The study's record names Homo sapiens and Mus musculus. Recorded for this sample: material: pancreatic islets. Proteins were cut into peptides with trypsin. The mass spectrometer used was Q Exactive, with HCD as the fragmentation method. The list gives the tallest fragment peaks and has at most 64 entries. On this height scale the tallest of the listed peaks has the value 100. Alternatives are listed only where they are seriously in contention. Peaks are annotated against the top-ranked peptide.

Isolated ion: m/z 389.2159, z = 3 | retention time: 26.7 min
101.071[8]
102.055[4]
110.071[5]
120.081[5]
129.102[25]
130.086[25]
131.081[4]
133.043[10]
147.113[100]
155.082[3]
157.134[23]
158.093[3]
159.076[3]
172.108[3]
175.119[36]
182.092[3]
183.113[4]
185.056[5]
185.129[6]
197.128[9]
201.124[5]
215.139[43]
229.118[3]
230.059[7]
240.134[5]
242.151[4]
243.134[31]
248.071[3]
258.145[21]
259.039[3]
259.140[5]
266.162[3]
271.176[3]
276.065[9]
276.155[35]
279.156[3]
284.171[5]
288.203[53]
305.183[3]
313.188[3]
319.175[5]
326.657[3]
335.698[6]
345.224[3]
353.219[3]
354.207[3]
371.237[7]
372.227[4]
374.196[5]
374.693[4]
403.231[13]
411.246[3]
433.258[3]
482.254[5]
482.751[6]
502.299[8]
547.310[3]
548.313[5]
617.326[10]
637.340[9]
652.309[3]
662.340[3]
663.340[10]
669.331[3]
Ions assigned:
* 147.113 = y1
* 284.171 = y2
* 669.331 = y5
* 185.129 = b2
* 313.188 = b3
* 129.102 = y1-H2O
* 130.086 = y1-NH3
* 266.162 = y2-H2O
* 652.309 = y5-NH3
* 326.657 = y5-NH3²⁺
* 482.254 = y8-H2O²⁺
* 482.751 = y8-NH3²⁺
* 157.134 = a2
* 101.071 = immonium Q
* 102.055 = immonium E
* 110.071 = immonium H
Top candidate: ALQALQQEHK
Estimated probability: 99%
Molecular formula: C50H84N16O16
Theoretical neutral mass: 1164.6251 Da
Mass error: +0.6 ppm
Intensity explained: 34%
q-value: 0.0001